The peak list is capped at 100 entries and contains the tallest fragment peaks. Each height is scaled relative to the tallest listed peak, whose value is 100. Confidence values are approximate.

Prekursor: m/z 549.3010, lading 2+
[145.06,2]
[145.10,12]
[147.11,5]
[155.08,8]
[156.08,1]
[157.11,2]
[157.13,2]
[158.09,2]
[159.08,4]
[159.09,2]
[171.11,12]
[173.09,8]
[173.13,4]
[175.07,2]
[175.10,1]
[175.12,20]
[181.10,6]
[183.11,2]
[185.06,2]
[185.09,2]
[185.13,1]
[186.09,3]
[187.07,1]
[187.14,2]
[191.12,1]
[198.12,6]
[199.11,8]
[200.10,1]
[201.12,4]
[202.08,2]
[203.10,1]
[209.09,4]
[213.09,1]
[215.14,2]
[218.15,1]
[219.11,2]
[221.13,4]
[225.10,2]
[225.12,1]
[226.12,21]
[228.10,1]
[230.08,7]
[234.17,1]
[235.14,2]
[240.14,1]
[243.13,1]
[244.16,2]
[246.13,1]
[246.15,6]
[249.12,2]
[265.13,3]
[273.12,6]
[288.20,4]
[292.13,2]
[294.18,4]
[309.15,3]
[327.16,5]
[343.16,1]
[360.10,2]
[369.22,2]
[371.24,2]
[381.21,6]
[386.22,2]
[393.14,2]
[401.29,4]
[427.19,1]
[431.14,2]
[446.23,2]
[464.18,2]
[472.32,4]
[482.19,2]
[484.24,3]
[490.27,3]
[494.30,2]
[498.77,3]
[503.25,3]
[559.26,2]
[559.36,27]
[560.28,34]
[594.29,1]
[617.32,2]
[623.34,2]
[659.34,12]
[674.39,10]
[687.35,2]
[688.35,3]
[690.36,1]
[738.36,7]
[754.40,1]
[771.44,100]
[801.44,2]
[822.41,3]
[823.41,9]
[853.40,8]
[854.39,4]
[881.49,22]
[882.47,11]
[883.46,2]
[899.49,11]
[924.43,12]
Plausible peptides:
1. TPQPDSALIR (0.99)
PTMs: none | Chemical formula: C47H80N14O16 | Precursor mass error: -0.2 ppm | Matched intensity: 54% | Cleavages seen: 9 of 9 | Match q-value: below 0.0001 | Protein match: Protoporphyrinogen oxidase (PPOX, P50336) | Position in protein: 208-217 | Species: Homo sapiens | Measured neutral mass: 1096.587 Da | Order not fixed by the main ion series: none
Ion assignments: 175.12 y1, 288.20 y2, 401.29 y3, 472.32 y4, 559.36 y5, 674.39 y6, 771.44 y7, 386.22 y7(2+), 899.49 y8, 498.77 y9(2+), 199.11 b2, 327.16 b3, 157.11 y1-18, 158.09 y1-17, 881.49 y8-18, 882.47 y8-17, 490.27 y9-17(2+), 181.10 b2-18, 309.15 b3-18, 171.11 a2, 157.13 int(AL-28), 159.08 int(SA), 185.09 int(PD-28), 185.13 int(AL), 198.12 int(PQ-28), 213.09 int(PD), 226.12 int(PQ), 484.24 int(PDSAL)

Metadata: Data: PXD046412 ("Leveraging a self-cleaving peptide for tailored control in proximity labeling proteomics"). Material from Homo sapiens was analysed. Recorded for this sample: material: cells; extract: streptavidin pull-down of biotinylated proteins. Cleavage enzyme: trypsin. Instrument used: Q Exactive HF. Where isotope peaks gave a fragment's charge, it was converted to its singly charged m/z.